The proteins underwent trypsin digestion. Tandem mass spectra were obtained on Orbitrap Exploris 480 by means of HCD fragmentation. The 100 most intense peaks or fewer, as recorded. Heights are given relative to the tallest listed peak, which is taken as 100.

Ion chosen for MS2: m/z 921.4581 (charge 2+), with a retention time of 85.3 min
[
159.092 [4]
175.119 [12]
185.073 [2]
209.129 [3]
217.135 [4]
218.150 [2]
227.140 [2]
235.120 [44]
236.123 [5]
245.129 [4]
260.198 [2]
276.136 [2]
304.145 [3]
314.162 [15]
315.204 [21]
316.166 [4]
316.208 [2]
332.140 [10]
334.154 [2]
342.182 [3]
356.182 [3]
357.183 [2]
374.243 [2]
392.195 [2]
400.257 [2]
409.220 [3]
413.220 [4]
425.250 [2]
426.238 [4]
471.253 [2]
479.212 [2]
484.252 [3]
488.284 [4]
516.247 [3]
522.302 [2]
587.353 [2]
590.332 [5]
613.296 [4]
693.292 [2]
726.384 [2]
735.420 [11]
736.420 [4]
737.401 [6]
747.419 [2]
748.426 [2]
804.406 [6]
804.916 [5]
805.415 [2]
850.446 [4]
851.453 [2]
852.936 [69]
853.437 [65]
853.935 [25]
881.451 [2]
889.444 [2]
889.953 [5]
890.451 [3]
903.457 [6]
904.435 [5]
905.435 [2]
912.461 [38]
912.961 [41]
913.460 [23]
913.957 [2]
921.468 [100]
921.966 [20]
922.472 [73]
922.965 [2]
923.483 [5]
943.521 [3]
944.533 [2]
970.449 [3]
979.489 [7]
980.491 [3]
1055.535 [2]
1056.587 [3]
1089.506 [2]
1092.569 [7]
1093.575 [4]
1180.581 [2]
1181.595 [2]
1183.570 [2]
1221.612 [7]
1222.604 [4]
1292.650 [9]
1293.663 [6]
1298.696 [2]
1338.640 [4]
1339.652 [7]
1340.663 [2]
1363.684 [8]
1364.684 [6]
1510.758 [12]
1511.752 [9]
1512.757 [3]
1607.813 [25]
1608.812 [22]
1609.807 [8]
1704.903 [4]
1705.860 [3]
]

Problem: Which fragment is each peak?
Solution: 921.47 parent 2+, 852.94 y15 2+, 853.44 y15 2+ isotope, 235.12 b2, 912.96 parent-H2O 2+ isotope, 912.46 parent-H2O 2+, 1607.81 y14, 853.94 y15 2+ 2nd isotope, 913.46 parent-H2O 2+ 2nd isotope, 1608.81 y14 isotope, 921.97 parent 2+ isotope, 314.16 b3-H2O, 175.12 y1, 1510.76 y13, 735.42 y6, 1511.75 y13 isotope, 1292.65 y11, 1609.81 y14 2nd isotope, 1363.68 y12, 1092.57 y9, 979.49 y8, 1221.61 y10, 1293.66 y11 isotope, 804.41 y14 2+, 1364.68 y12 isotope, 236.12 b2 isotope, 1093.58 y9 isotope, 217.14 int(PF-CO), 413.22 int(PPFA), 736.42 y6 isotope, 613.30 int(PPFAAE), 245.13 int(PF), 850.45 y7, 316.17 int(PFA), 980.49 y8 isotope, 1512.76 y13 2nd isotope, 342.18 int(PPF), 409.22 y3, 516.25 int(PFAAE), 913.96 parent-H2O 2+ 3rd isotope, 522.30 y4, 392.20 y3-NH3, 851.45 y7 isotope, 1089.51 b10-H2O

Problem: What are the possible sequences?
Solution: HPPFAAEIEDNVIYAR, 90%

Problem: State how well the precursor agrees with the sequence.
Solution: m/z (calc) = 921.4627; error = -5.0 ppm.

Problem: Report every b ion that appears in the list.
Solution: b2.

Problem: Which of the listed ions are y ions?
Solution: y1, y3, y4, y6, y7, y8, y9, y10, y11, y12, y13, y14 and y15.

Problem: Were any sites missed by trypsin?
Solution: The peptide contains none.